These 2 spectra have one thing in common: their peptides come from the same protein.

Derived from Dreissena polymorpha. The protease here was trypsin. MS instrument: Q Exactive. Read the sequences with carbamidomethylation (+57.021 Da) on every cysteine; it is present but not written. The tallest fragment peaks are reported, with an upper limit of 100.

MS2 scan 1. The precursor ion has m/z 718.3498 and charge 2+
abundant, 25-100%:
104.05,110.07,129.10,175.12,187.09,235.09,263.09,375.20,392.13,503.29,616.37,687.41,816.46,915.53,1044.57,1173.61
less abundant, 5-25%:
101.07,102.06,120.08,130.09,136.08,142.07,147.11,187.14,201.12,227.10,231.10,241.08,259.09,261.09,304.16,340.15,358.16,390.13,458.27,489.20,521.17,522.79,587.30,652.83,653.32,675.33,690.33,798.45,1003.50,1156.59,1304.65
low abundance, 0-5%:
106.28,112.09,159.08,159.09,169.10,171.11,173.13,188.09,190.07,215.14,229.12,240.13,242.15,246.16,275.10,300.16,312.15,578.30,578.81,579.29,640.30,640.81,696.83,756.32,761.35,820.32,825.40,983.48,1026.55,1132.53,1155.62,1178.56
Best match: MMEEVEAIKAER [secure, 99%]
Matched peaks: y1 at 175.12, y2 at 304.16, y3 at 375.20, y4 at 503.29, y5 at 616.37, y6 at 687.41, y7 at 816.46, y8 at 915.53, y8++ at 458.27, y9 at 1044.57, y9++ at 522.79, y10 at 1173.61, y10++ at 587.30, y11 at 1304.65, y11++ at 652.83, b2 at 263.09, b3 at 392.13, b4 at 521.17, b7 at 820.32, b10 at 1132.53, y7-H2O at 798.45, y9-H2O at 1026.55, y10-NH3 at 1156.59, y10-H2O++ at 578.30, a2 at 235.09, int EV-CO at 201.12, int EV at 229.12, int EE-CO at 231.10, int EE-H2O at 241.08, int EE at 259.09, int ME at 261.09, int VEA at 300.16, int EEV-H2O at 340.15, int EEV at 358.16, int MEE at 390.13, int MEEV at 489.20, Imm-E at 102.06, Imm-M at 104.05, Imm-R-NH3 at 112.09

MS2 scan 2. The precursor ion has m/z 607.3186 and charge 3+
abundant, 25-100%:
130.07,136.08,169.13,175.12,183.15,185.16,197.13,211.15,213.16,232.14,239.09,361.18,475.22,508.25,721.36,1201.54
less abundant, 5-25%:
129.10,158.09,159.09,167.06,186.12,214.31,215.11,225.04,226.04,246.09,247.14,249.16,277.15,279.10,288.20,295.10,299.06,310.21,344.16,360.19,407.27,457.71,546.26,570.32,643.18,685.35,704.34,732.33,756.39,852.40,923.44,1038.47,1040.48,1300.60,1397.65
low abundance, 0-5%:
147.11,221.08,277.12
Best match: IVPIPVYDAMNVFEGR [secure, 99%]
Matched peaks: y1 at 175.12, y2 at 232.14, y3 at 361.18, y4 at 508.25, y6 at 721.36, y7 at 852.40, y8 at 923.44, y9 at 1038.47, y10 at 1201.54, y11 at 1300.60, y12 at 1397.65, b2 at 213.16, b3 at 310.21, y1-NH3 at 158.09, y2-NH3 at 215.11, y3-NH3 at 344.16, y6-NH3 at 704.34, a2 at 185.16, int VP-CO at 169.13, int PI-CO at 183.15, int VP at 197.13, int PI at 211.15, int MN at 246.09, int VF at 247.14, int FE at 277.12, int YD at 279.10, int PVY at 360.19, int VPIP at 407.27, int PVYD at 475.22, int PVYDA at 546.26, Imm-Y at 136.08

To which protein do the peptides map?
ALIX V-shaped domain-containing protein (DPMN_056792, A0A9D4HTJ0).

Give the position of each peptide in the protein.
IVPIPVYDAMNVFEGR (21-36), MMEEVEAIKAER (217-228).

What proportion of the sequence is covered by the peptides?
28 out of 336 residues (8%).